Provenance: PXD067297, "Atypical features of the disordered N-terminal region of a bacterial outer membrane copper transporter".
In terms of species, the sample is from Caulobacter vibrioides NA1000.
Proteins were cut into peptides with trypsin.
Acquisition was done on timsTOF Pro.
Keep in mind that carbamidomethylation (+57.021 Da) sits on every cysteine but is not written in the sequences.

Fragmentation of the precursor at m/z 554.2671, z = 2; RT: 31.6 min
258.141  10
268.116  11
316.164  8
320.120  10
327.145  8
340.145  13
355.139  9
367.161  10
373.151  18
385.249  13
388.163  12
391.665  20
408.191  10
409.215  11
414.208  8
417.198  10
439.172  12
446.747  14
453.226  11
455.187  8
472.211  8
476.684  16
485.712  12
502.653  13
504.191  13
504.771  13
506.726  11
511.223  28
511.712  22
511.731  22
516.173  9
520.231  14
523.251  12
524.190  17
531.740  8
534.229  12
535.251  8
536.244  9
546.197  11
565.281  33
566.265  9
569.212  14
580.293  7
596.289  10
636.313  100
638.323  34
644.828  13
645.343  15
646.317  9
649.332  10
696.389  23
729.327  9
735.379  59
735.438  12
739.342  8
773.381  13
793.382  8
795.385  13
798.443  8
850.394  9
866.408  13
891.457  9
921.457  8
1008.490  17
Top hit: DAWVAMTSAR (0.90)
Mods: none; Elemental formula: C47H74N14O15S; Mass error: +1.6 ppm; Protein: Glycosyltransferase (CCNA_01068, A0A0H3C787); Location: 416-425; Taxon: Caulobacter vibrioides; Measured neutral mass: 1106.520 Da
Peak assignments:
- 316.16: y3-NH3
- 355.14: b3-H2O
- 373.15: b3
- 472.21: b4
- 565.28: y5
- 636.31: y6
- 735.38: y7
- 921.46: y8